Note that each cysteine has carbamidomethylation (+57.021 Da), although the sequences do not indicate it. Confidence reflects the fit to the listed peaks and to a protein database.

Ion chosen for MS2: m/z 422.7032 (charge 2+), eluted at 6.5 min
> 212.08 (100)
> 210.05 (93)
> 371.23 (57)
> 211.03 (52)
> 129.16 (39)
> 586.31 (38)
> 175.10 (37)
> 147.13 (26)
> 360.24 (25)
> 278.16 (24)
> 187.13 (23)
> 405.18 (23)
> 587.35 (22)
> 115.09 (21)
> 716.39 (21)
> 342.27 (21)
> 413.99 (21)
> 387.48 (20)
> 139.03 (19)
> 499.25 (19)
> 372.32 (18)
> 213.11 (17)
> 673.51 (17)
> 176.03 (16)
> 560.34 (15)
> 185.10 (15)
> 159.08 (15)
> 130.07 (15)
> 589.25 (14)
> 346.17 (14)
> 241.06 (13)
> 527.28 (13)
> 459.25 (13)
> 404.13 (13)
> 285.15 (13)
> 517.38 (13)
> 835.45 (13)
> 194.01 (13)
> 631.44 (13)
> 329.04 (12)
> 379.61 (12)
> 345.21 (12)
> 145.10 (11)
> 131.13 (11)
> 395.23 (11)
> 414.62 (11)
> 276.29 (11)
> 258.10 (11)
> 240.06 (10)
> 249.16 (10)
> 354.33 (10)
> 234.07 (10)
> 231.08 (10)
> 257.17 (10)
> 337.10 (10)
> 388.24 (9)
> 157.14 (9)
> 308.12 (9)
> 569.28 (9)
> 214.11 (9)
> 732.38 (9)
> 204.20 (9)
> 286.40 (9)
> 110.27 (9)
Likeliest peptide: ALCEHSK
Probability correct: 80%
Other contenders: anything else, 20%
Precursor neutral mass: 843.392 Da
Interpreted peaks:
y3	371.23
y1-H2O	129.16
y1	147.13
prec-H2O²⁺	413.99
y3 iso1	372.32
b2	185.10
b3	345.21
y2	234.07
a2	157.14

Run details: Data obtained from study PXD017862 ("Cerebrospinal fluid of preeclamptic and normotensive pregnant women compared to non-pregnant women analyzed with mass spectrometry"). In terms of species, the sample is from Homo sapiens. Conditions of this sample: material: cerebrospinal fluid; clinical group: non-pregnant. The digesting enzyme was trypsin. Which instrument and fragmentation? Orbitrap Fusion Lumos and HCD. Fragment masses are of low resolution, good to about 0.5 m/z.